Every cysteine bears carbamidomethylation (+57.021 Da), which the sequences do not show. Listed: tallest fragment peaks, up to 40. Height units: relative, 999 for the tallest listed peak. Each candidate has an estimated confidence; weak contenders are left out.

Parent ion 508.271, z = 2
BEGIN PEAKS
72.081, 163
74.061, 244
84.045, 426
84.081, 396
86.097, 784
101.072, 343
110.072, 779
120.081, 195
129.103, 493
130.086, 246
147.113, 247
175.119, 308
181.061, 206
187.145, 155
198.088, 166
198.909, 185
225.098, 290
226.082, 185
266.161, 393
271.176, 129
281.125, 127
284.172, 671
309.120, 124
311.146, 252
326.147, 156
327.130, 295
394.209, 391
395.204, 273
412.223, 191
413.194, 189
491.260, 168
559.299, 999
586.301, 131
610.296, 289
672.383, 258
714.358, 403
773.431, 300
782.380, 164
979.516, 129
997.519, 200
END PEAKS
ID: QNTLFQHK, probability 99%
Modifications: none
Chemical formula: C45H70N14O13
Calculated monoisotopic mass: 1014.5247 Da
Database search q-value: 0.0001
Protein: MinD/ParA family protein (FUT82_06140, A0A0B7GVC9)
Location: 363-370
Stretches of unproven order: Q1-N2, F5-Q6
Peak labels: immonium T (74.061), immonium Q-NH3 (84.045), immonium K-NH3 (84.081), immonium L/I (86.097), a1 (101.072), immonium H (110.072), immonium F (120.081), y1-H2O (129.103), y1-NH3 (130.086), y1 (147.113), b2-H2O (225.098), b2-NH3 (226.082), y2-H2O (266.161), y2 (284.172), b3-H2O (326.147), b3-NH3 (327.130), y3-NH3 (395.204), int FQH (413.194), y4 (559.299), b5-H2O (586.301), y5 (672.383), b6-H2O (714.358), y6 (773.431)

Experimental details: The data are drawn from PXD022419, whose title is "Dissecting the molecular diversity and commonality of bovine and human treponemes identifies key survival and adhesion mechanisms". Sample details: organism: Treponema phagedenis; material: cell pellet. The proteins underwent trypsin digestion. Instrument used: Q Exactive.